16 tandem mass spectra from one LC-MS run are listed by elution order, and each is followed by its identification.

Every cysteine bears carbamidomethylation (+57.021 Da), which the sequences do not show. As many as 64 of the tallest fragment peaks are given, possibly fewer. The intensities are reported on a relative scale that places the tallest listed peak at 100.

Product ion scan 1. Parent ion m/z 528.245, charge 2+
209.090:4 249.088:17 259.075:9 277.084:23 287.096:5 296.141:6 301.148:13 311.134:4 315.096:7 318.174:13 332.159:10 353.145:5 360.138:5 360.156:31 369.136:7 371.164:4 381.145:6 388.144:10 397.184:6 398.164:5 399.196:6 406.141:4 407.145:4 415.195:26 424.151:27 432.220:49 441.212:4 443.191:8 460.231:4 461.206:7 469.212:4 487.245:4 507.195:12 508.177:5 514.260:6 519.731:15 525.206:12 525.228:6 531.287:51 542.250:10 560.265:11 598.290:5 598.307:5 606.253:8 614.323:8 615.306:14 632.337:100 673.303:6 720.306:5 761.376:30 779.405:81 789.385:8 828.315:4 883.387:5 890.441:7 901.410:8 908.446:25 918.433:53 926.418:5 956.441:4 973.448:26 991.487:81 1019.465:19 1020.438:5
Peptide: M[Oxidation]EFTVNNGK
Confidence: high, 99%
Fragment annotation: 318.174 y3; 432.220 y4; 531.287 y5; 632.337 y6; 779.405 y7; 908.446 y8; 277.084 b2; 424.151 b3; 525.206 b4; 301.148 y3-17; 415.195 y4-17; 514.260 y5-17; 614.323 y6-18; 615.306 y6-17; 890.441 y8-18; 259.075 b2-18; 360.156 b3-64; 406.141 b3-18; 461.206 b4-64; 507.195 b4-18; 606.253 b5-18; 720.306 b6-18; 249.088 a2; 519.731 parent-17^2

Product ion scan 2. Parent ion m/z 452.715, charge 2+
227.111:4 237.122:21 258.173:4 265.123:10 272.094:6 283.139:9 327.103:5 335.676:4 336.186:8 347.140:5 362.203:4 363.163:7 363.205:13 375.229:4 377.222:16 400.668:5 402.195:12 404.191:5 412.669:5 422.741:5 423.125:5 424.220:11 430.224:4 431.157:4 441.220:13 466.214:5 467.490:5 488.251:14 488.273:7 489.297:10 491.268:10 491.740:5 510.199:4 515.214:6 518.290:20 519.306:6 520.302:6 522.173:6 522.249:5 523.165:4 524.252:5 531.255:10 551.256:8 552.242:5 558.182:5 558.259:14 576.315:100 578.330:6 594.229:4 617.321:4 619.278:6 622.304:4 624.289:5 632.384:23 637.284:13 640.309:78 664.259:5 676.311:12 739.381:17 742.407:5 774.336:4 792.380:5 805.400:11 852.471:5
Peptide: TYAQM[Oxidation]FK
Confidence: fairly high, 95%
Fragment annotation: 441.220 y3; 640.309 y5; 402.195 y6^2; 265.123 b2; 552.242 y4-17; 576.315 y5-64; 739.381 y6-64; 594.229 b5-17; 237.122 a2; 347.140 int AQM[Oxidation]; 510.199 int YAQM[Oxidation]

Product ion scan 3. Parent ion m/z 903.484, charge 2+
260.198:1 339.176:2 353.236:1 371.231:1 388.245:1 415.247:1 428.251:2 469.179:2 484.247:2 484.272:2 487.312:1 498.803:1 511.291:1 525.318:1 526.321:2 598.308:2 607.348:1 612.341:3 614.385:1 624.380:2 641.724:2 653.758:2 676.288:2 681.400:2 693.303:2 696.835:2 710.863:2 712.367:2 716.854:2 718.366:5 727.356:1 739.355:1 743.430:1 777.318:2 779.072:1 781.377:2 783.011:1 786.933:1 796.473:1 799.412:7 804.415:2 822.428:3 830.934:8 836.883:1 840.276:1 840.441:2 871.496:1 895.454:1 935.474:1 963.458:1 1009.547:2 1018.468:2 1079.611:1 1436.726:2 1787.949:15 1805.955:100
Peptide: KAIDTITAGHADSHQLK
Confidence: fairly high, 90%
Fragment annotation: 260.198 y2; 525.318 y4; 612.341 y5; 935.474 y8; 428.251 b4; 743.430 b7; 871.496 b9; 371.231 y3-17; 781.377 y7-17; 830.934 y16-17^2; 511.291 b5-18; 624.380 b6-18; 1805.955 parent

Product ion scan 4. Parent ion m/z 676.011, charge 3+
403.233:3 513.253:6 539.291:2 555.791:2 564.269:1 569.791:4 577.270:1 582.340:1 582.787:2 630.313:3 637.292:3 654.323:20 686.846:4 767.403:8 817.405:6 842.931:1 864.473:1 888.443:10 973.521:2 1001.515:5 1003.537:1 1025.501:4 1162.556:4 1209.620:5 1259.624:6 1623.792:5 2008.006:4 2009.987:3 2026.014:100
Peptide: RDAPVDLPHHAGELDVER
Confidence: fairly high, 90%
Fragment annotation: 403.233 y3; 817.405 y7; 888.443 y8; 1025.501 y9; 513.253 y9^2; 1162.556 y10; 1259.624 y11; 630.313 y11^2; 686.846 y12^2; 539.291 b5; 654.323 b6; 767.403 b7; 864.473 b8; 1001.515 b9; 569.791 b10^2; 1209.620 b11; 1623.792 b15; 637.292 b6-17; 973.521 a9; 2026.014 parent

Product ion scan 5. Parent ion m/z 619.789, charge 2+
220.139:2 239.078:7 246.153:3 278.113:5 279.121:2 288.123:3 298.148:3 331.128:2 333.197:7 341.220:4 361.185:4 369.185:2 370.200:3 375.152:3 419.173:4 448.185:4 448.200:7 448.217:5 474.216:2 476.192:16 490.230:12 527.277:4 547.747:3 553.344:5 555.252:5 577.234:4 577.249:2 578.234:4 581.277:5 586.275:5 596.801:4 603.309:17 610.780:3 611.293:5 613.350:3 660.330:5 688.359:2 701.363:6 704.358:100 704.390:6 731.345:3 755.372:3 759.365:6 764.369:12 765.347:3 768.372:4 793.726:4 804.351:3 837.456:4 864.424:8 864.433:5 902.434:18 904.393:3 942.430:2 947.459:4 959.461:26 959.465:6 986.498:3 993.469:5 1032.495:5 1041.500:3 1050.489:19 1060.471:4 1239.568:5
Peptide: STGEVM[Oxidation]GLDWK
Confidence: fairly high, 90%
Fragment annotation: 333.197 y2; 448.217 y3; 765.347 y6; 864.424 y7; 993.469 y8; 1050.489 y9; 375.152 b4; 474.216 b5; 701.363 y6-64; 1032.495 y9-18; 610.780 parent-18^2

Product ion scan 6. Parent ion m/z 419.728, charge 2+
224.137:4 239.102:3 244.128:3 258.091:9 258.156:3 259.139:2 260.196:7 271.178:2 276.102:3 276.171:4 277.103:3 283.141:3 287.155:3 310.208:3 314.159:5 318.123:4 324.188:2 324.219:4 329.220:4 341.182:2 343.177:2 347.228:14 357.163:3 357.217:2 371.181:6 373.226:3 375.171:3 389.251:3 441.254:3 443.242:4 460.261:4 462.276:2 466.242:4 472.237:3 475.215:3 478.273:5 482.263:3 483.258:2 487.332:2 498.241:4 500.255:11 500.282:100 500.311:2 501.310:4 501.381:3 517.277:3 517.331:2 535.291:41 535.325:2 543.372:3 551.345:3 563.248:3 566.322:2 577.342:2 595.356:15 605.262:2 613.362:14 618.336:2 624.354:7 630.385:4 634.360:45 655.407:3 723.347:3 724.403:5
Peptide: GFVGMSIK
Confidence: high, 99%
Fragment annotation: 260.196 y2; 347.228 y3; 478.273 y4; 535.291 y5; 634.360 y6; 329.220 y3-18; 460.261 y4-18; 517.277 y5-18; 343.177 b4-18; 276.171 a3; 258.091 int GMS-18; 276.102 int GMS; 375.171 int VGMS

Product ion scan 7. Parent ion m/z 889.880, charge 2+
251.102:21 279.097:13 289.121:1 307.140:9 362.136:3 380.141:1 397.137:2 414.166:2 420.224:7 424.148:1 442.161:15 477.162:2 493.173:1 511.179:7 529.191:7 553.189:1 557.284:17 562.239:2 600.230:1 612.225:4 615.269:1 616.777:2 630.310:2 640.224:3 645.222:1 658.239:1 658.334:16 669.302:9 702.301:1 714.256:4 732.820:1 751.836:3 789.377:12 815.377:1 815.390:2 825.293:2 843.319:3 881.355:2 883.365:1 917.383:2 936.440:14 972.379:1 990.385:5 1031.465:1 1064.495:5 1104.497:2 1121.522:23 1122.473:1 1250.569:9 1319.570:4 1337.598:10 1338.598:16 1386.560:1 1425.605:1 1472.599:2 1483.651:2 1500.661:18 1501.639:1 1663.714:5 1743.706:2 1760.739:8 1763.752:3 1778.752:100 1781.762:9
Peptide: DYYSEGQFMTHLCK
Confidence: high, 99%
Fragment annotation: 307.140 y2; 420.224 y3; 557.284 y4; 658.334 y5; 789.377 y6; 936.440 y7; 1064.495 y8; 1121.522 y9; 1250.569 y10; 1337.598 y11; 669.302 y11^2; 1500.661 y12; 1663.714 y13; 279.097 b2; 442.161 b3; 529.191 b4; 658.239 b5; 843.319 b7; 990.385 b8; 1472.599 b12; 1104.497 y9-17; 616.777 y10-18^2; 1319.570 y11-18; 1483.651 y12-17; 424.148 b3-18; 511.179 b4-18; 640.224 b5-18; 825.293 b7-18; 972.379 b8-18; 251.102 a2; 414.166 a3; 881.355 parent-17^2; 1778.752 parent; 1338.598 y11 iso1

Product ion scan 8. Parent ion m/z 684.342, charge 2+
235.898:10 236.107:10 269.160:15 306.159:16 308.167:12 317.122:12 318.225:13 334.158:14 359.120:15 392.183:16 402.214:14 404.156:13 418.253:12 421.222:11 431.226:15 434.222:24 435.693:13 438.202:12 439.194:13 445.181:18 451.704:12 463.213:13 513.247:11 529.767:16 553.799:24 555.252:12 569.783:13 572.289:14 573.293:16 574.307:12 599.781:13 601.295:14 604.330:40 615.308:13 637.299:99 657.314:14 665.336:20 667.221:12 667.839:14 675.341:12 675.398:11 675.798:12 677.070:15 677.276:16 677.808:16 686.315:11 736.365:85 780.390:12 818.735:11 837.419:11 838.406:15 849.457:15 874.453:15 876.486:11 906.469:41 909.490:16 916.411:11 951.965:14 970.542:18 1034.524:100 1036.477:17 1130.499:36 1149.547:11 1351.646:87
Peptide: WFGAGIVAAGM[Oxidation]GSK
Confidence: fairly high, 90%
Fragment annotation: 438.202 y4; 637.299 y7; 736.365 y8; 849.457 y9; 906.469 y10; 1034.524 y12; 334.158 b2; 431.226 y5-64; 306.159 a2; 675.341 parent-18^2

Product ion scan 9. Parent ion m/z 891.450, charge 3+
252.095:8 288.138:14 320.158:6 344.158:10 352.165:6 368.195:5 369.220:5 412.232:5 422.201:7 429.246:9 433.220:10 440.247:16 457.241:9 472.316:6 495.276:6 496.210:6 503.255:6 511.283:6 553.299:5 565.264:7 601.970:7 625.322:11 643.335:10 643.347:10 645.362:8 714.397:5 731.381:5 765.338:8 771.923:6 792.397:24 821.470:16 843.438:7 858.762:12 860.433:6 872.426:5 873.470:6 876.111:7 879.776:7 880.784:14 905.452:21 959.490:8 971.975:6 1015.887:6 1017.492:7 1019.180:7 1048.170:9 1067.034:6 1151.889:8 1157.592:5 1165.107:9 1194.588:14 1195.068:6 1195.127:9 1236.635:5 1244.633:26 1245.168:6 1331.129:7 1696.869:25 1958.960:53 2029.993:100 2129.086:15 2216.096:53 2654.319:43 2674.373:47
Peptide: GQTGLSVAFDLPTQTGYDPDHILAR
Confidence: fairly high, 90%
Fragment annotation: 472.316 y4; 821.470 y7; 792.397 y14^2; 1696.869 y15; 1958.960 y17; 2029.993 y18; 2129.086 y19; 2216.096 y20; 1165.107 y21^2; 344.158 b4; 457.241 b5; 643.335 b7; 625.322 b7-18; 843.438 b9-18; 429.246 a5

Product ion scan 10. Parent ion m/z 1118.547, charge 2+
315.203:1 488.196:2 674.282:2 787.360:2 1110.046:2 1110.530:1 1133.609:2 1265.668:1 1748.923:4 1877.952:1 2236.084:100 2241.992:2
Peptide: DSGVEWLGQMPAHWEVVPAK
Confidence: fairly high, 90%
Fragment annotation: 315.203 y3; 1133.609 y10; 1748.923 y15; 1877.952 y16; 488.196 b5; 674.282 b6; 787.360 b7; 1110.046 parent-17^2; 2236.084 parent

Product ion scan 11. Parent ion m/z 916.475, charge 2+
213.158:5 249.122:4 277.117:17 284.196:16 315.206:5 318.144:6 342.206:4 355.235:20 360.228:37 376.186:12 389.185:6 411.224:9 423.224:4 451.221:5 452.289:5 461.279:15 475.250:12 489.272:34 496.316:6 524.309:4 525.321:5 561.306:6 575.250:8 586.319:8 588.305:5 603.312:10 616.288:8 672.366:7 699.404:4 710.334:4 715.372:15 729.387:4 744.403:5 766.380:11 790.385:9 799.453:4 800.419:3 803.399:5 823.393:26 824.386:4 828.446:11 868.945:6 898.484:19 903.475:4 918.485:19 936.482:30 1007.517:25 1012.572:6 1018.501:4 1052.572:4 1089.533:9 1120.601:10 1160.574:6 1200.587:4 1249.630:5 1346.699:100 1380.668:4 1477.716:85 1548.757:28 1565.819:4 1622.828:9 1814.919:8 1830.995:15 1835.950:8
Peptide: GLIAPGYAADLCLLNDR
Confidence: high, 99%
Fragment annotation: 790.385 y6; 903.475 y7; 1018.501 y8; 1089.533 y9; 1160.574 y10; 1380.668 y12; 1477.716 y13; 1548.757 y14; 284.196 b3; 355.235 b4; 452.289 b5; 672.366 b7; 318.144 int PGY; 389.185 int APGY; 575.250 int PGYAAD

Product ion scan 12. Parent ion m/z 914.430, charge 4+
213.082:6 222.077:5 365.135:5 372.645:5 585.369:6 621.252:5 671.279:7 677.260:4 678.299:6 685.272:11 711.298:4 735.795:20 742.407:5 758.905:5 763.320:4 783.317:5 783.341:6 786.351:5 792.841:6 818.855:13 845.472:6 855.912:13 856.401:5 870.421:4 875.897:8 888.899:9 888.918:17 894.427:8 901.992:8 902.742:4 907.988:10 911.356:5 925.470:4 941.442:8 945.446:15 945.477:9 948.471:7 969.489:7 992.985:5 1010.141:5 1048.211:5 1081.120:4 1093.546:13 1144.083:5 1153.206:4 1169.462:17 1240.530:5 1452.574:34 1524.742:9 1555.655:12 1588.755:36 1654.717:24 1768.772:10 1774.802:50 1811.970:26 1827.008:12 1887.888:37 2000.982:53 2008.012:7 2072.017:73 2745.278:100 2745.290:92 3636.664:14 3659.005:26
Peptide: VDEHTEAEEEAETLALLADPSHM[Oxidation]QM[Oxidation]SELELVR
Confidence: fairly high, 90%
Fragment annotation: 845.472 y7; 1588.755 y13; 1774.802 y15; 1887.888 y16; 2000.982 y17; 2072.017 y18; 711.298 b6; 1169.462 b10; 685.272 b12^2; 735.795 b13^2; 1654.717 b15; 1524.742 y13-64; 786.351 y13-17^2; 2008.012 y18-64; 1452.574 b13-18; 783.341 b14-18^2; 818.855 b15-18^2

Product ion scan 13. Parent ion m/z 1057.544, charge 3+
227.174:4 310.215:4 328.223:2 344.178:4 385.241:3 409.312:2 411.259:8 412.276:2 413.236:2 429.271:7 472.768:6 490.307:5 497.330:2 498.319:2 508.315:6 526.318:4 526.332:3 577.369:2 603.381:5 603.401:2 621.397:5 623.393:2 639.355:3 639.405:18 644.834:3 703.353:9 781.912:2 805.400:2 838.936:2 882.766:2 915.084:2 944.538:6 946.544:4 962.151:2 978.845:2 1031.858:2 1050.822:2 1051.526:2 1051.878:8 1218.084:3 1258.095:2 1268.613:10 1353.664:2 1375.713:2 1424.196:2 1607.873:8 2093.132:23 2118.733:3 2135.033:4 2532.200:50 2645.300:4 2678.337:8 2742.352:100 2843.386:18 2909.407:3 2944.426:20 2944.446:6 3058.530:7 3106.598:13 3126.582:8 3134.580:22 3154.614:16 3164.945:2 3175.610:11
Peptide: LLTTPLPGQDEDSQLFQDLDLKPM[Oxidation]GGAVR
Confidence: fairly high, 90%
Fragment annotation: 703.353 y7; 944.538 y9; 472.768 y9^2; 781.912 y14^2; 2135.033 y19; 1218.084 y22^2; 2532.200 y23; 2645.300 y24; 2742.352 y25; 2843.386 y26; 2944.426 y27; 227.174 b2; 328.223 b3; 429.271 b4; 526.318 b5; 639.405 b6; 639.355 y7-64; 1258.095 y23-17^2; 2678.337 y25-64; 310.215 b3-18; 411.259 b4-18; 508.315 b5-18; 621.397 b6-18; 1051.526 parent-18^3; 1051.878 parent-17^3; 413.236 int LTTP

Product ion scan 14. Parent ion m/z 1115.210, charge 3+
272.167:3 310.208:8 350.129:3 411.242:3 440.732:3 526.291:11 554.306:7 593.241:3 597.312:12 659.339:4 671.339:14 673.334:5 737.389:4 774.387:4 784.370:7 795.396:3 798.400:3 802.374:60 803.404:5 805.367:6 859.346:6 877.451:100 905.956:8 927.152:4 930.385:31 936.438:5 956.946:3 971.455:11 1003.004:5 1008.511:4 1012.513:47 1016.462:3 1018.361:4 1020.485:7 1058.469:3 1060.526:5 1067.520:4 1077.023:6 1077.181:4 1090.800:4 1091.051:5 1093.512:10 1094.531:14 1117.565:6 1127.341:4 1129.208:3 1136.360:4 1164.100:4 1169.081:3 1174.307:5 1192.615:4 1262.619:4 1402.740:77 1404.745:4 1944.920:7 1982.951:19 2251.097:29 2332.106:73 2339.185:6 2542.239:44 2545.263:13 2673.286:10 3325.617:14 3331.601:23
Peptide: AAETGGALMPIPDDPGVYDAPLVTDPPEGGPAPR
Confidence: fairly high, 90%
Fragment annotation: 272.167 y2; 554.306 y6; 877.451 y9; 1093.512 y11; 1192.615 y12; 1402.740 y14; 737.389 y15^2; 1003.004 y20^2; 1060.526 y21^2; 2332.106 y23; 2542.239 y25; 2673.286 y26; 671.339 b8; 802.374 b9; 1012.513 b11; 2251.097 b23; 1262.619 y25-18^2; 784.370 b9-18; 774.387 a9; 526.291 int PLVTD

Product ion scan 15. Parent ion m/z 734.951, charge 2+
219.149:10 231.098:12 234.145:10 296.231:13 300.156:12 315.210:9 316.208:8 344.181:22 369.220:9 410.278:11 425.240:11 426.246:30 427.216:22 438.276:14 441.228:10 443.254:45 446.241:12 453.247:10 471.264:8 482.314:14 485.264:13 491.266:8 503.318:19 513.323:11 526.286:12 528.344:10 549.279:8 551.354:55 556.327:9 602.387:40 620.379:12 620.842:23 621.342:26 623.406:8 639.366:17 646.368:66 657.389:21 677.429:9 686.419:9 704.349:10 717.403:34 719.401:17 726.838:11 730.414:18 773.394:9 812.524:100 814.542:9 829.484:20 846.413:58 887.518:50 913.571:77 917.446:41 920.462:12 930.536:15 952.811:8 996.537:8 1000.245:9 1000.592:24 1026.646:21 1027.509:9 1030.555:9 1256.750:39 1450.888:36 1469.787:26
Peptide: VITELTPLVVGLSK
Confidence: high, 99%
Fragment annotation: 234.145 y2; 503.318 y5; 602.387 y6; 812.524 y8; 913.571 y9; 1026.646 y10; 1256.750 y12; 443.254 b4; 556.327 b5; 657.389 b6; 425.240 b4-18; 639.366 b6-18; 344.181 int ITE

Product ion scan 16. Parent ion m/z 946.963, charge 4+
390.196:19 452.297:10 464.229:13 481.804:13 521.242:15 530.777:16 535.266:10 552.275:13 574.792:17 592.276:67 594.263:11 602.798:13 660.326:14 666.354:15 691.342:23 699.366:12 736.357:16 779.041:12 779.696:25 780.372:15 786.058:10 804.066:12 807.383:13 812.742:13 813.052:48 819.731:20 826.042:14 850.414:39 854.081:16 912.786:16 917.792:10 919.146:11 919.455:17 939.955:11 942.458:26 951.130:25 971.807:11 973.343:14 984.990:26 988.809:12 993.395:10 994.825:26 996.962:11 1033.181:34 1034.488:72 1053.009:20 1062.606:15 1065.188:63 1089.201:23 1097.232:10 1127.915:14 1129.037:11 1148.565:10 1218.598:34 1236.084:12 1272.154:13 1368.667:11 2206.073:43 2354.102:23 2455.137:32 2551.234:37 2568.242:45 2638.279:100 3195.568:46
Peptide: DAGVIHIDGGSVTNEDKPADLTM[Oxidation]TLALDDLVAMGEGK
Confidence: fairly high, 90%
Fragment annotation: 390.196 y4; 521.242 y5; 592.276 y6; 691.342 y7; 919.455 y9; 1034.488 y10; 1218.598 y12; 666.354 y13^2; 988.809 y29^3; 1053.009 b21^2; 2206.073 b22; 2638.279 b26; 917.792 b27^3; 1065.188 b31^3; 552.275 b12-18^2; 602.798 b13-18^2; 660.326 b14-17^2; 942.458 parent-18^4

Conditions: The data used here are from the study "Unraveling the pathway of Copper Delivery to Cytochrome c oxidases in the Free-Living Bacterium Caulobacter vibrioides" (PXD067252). In terms of species, the sample is from Caulobacter vibrioides NA1000. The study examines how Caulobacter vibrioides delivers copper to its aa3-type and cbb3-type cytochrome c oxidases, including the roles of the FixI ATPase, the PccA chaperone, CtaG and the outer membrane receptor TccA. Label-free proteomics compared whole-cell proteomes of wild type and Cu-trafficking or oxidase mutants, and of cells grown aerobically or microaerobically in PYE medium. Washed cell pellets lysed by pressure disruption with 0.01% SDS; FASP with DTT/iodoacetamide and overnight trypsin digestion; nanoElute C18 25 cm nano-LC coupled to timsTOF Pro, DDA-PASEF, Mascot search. Protease for the digest: trypsin. Mass spectrometer used: timsTOF Pro.